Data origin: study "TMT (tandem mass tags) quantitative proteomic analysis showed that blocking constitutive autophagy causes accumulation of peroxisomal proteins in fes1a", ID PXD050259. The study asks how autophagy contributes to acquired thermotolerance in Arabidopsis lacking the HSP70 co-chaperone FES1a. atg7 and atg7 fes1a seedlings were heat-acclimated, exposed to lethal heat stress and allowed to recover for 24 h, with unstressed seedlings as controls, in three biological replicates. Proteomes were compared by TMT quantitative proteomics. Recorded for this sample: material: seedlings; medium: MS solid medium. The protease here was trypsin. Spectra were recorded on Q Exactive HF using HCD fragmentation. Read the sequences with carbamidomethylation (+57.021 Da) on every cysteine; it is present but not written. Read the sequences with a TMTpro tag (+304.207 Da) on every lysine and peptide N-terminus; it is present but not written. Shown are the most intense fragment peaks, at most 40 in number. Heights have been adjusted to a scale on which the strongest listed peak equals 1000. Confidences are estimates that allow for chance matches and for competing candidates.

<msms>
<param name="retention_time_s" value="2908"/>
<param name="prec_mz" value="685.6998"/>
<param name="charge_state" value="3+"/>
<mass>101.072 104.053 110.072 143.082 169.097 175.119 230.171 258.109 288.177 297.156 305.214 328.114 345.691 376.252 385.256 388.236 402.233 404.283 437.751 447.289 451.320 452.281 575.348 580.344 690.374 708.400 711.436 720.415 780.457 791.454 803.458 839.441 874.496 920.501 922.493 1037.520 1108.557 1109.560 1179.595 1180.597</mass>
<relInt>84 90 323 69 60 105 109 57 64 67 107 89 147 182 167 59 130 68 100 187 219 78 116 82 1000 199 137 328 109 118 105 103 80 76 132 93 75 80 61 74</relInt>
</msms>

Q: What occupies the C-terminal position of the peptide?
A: Lysine, symbol K.

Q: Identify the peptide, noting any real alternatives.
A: FQQMPAQPNEEK
Certainty: confident

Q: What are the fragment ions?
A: [(101.072, "Q immonium"), (104.053, "M immonium"), (305.214, "tag ion"), (451.320, "y1"), (452.281, "b1"), (580.344, "b2"), (708.400, "b3"), (839.441, "b4"), (920.501, "y5")]

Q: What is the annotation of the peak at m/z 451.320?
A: The identity of the m/z 451.320 peak is y1: the last residue (K), charge 1+.